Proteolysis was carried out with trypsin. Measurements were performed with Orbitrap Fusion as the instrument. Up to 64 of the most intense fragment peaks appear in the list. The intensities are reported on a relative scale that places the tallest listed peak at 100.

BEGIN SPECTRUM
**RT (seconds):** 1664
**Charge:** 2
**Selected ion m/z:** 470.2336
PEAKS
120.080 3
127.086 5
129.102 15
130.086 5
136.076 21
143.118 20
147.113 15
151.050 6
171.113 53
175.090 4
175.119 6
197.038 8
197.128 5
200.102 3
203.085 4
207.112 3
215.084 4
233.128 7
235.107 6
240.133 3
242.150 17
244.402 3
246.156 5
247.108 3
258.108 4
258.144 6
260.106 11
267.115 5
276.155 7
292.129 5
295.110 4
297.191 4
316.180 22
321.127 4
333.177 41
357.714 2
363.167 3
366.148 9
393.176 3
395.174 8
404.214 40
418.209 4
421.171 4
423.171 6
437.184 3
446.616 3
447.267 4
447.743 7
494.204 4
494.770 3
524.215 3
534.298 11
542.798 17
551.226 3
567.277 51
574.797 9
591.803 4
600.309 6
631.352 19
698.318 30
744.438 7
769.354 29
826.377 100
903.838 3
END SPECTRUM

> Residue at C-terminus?
Lysine, written K.

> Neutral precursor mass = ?
938.453 Da, where the mass equals 2 times (m/z − 1.00728).

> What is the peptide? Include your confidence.
LGAMYAGEK, 99%

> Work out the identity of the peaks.
m/z 826.38: y8
m/z 171.11: b2
m/z 567.28: y5
m/z 333.18: y3
m/z 404.21: y4
m/z 698.32: y6
m/z 769.35: y7
m/z 136.08: Y immonium
m/z 143.12: a2
m/z 242.15: b3
m/z 129.10: y1-H2O
m/z 147.11: y1
m/z 260.11: int. GAM
m/z 366.15: int. AMY
m/z 276.16: y2
m/z 423.17: int. GAMY
m/z 235.11: int. YA
m/z 258.14: y2-H2O
m/z 267.12: int. MY-CO
m/z 130.09: y1-NH3
m/z 292.13: int. YAG
m/z 295.11: int. MY
m/z 421.17: int. YAGE
m/z 175.09: int. AM-CO
m/z 258.11: int. AGE
m/z 203.09: int. AM
m/z 207.11: int. YA-CO
m/z 437.18: int. AMYA

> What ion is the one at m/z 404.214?
The ion y4 gives the peak at m/z 404.214; it corresponds to the last 4 residues (AGEK), charge 1+.

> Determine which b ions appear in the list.
b2 and b3.

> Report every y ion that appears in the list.
y1, y2, y3, y4, y5, y6, y7 and y8.